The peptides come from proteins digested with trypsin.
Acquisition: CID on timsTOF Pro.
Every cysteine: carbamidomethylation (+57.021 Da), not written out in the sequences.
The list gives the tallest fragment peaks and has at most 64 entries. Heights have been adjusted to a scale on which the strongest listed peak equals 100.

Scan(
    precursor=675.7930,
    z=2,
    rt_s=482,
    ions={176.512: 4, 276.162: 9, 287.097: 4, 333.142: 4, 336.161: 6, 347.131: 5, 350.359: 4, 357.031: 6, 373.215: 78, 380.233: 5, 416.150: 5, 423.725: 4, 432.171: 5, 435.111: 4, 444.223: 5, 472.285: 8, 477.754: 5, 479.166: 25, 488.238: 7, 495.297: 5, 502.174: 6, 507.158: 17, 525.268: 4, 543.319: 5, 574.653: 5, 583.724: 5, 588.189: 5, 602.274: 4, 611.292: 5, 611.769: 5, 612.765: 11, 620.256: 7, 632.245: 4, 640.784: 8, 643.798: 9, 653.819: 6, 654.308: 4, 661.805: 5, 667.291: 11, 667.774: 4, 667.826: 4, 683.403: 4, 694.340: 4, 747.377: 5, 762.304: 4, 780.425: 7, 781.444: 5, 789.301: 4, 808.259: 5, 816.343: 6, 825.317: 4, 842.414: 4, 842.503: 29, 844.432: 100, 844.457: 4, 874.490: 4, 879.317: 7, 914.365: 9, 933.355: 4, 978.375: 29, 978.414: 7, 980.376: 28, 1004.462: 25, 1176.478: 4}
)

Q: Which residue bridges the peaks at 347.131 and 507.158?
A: The two peaks differ by 160.027; this matches cysteine (C) with carbamidomethylation, residue mass 160.031.

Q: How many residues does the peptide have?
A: A total of 12 residues.

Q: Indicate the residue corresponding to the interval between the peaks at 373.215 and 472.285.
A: The gap comes to 99.070. The residue that fits is valine (V), residue mass 99.068.

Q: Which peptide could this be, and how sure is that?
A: AGW[Dioxidation]CPGM[Oxidation]AVPTR (0.85); AGW[Dioxidation]CP[Oxidation]GMAVPTR (0.05)
The peaks do not settle the modification site.

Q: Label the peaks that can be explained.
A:
y8: 844.432
y3: 373.215
b9: 978.375
y9: 1004.462
a4: 479.166
b4: 507.158
p-NH3 2+: 667.291
y2: 276.162
p-CH4SO 2+: 643.798
y4: 472.285
y8-CH4SO: 780.425
b8: 879.317
y7: 747.377
b7: 808.259
b3: 347.131
y5: 543.319
y10 2+: 611.769
b11: 1176.478